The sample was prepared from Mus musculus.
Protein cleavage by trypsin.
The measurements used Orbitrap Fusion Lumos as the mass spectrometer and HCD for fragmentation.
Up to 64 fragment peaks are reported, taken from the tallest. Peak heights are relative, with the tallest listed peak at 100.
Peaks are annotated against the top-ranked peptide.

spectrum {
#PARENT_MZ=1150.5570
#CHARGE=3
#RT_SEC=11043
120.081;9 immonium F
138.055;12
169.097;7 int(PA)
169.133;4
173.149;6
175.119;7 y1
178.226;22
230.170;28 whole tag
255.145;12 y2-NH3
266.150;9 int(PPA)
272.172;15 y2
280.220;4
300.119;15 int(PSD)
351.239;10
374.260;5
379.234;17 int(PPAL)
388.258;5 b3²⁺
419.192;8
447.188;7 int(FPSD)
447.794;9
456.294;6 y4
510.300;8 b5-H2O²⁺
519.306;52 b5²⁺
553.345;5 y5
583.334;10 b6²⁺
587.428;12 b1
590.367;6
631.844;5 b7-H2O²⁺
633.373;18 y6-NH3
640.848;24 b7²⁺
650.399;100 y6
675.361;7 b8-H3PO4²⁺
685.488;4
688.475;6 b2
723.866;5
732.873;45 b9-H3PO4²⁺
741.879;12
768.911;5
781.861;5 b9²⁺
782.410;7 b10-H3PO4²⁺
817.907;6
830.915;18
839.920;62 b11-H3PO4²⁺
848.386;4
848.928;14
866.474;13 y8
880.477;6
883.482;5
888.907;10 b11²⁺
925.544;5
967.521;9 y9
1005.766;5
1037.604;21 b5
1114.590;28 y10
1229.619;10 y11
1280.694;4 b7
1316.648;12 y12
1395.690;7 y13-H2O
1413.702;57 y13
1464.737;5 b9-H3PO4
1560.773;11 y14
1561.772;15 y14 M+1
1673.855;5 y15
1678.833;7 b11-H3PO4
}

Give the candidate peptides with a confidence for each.
(+229.16)-K(+229.16)TSFDQDS(+79.97)DVDIFPSDFTSEPPALPR
Confidence: near certain, 99%

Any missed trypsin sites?
1 in total, after K1.